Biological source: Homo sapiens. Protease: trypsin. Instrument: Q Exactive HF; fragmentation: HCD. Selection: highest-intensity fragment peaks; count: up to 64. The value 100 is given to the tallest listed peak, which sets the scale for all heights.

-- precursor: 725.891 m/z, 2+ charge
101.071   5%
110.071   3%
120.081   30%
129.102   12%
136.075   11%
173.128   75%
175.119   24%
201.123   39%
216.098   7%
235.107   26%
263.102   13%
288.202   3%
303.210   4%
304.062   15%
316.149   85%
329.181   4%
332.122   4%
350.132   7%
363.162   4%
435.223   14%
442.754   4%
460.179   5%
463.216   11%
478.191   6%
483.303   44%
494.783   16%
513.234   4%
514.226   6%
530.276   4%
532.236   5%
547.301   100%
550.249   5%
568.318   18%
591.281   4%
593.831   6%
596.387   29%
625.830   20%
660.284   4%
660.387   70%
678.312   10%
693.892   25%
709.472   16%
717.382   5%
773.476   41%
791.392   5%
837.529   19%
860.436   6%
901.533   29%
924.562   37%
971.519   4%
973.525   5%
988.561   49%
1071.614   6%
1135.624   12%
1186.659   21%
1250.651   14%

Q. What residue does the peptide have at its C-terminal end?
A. R, that is, arginine.

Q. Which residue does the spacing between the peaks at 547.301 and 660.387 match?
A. Observed difference: 113.086. Matching residue: leucine or isoleucine (L/I). Residue mass: 113.084.

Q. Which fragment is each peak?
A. 101.071 -> immonium Q, 120.081 -> immonium F, 173.128 -> a2, 175.119 -> y1, 201.123 -> b2, 216.098 -> internal SQ, 235.107 -> internal FS, 263.102 -> internal DF, 303.210 -> y2, 316.149 -> b3, 329.181 -> internal SQI, 332.122 -> internal DFS-H2O, 350.132 -> internal DFS, 435.223 -> a4, 442.754 -> y7-NH3(2+), 463.216 -> b4, 478.191 -> internal DFSQ, 483.303 -> y4-CH4SO, 494.783 -> y8(2+), 530.276 -> y4-NH3, 532.236 -> b5-H2O, 547.301 -> y4, 550.249 -> b5, 568.318 -> y9(2+), 593.831 -> y10-CH4SO(2+), 596.387 -> y5-CH4SO, 625.830 -> y10(2+), 660.387 -> y5, 678.312 -> b6, 693.892 -> parent-CH4SO(2+), 709.472 -> y6-CH4SO, 717.382 -> parent-NH3(2+), 773.476 -> y6, 791.392 -> b7, 837.529 -> y7-CH4SO, 901.533 -> y7, 924.562 -> y8-CH4SO, 971.519 -> y8-NH3, 988.561 -> y8, 1135.624 -> y9, 1186.659 -> y10-CH4SO, 1250.651 -> y10

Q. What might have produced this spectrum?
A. SLDFSQILPM[+15.9949]KR
Reliability: confident
Lower-ranked matches: nothing close

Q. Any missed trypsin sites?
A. After K11; 1 in total.

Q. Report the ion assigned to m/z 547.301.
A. At m/z 547.301: y4, corresponding to the last 4 residues (PMKR), charge 1+.